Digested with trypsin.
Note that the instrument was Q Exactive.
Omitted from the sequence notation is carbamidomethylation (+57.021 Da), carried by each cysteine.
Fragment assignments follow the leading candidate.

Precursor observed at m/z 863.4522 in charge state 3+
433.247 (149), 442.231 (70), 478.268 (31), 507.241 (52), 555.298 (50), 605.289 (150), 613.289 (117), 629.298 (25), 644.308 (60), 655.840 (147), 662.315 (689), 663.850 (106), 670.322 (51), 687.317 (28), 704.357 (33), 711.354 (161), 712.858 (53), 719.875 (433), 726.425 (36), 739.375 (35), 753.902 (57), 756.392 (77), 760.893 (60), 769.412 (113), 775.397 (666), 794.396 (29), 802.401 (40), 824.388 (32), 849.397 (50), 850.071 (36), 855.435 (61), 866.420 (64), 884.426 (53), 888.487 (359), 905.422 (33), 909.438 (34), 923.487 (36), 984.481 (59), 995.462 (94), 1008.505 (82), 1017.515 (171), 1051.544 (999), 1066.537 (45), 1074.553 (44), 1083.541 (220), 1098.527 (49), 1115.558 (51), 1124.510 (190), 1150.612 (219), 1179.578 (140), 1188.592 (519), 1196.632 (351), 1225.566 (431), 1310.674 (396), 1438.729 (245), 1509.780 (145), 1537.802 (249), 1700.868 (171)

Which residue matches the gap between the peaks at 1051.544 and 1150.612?
Observed difference: 99.068. Matching residue: valine (V). Residue mass: 99.068.

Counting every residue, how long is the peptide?
Residue count: 23.

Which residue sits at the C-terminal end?
Lysine, i.e. K.

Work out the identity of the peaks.
- 433.247: y4
- 442.231: b4
- 605.289: y6
- 644.308: y7-H2O
- 655.840: b11^2
- 662.315: y7
- 711.354: b12-NH3^2
- 719.875: b12^2
- 760.893: b13-NH3^2
- 769.412: b13^2
- 775.397: y8
- 888.487: y9
- 1008.505: y18-H2O^2
- 1017.515: y18^2
- 1051.544: y10
- 1066.537: b9-NH3
- 1083.541: b9
- 1150.612: y11
- 1188.592: y21^2
- 1196.632: b10
- 1310.674: b11
- 1438.729: b12
- 1537.802: b13
- 1700.868: b14

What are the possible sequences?
IVDNIQDREINQVYIIGGDGTQK
Reliability: very strong

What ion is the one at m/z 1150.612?
The m/z 1150.612 peak is y11, meaning the last 11 residues (VYIIGGDGTQK), charge 1+.

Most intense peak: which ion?
m/z 1051.544: y10, the last 10 residues (YIIGGDGTQK), charge 1+.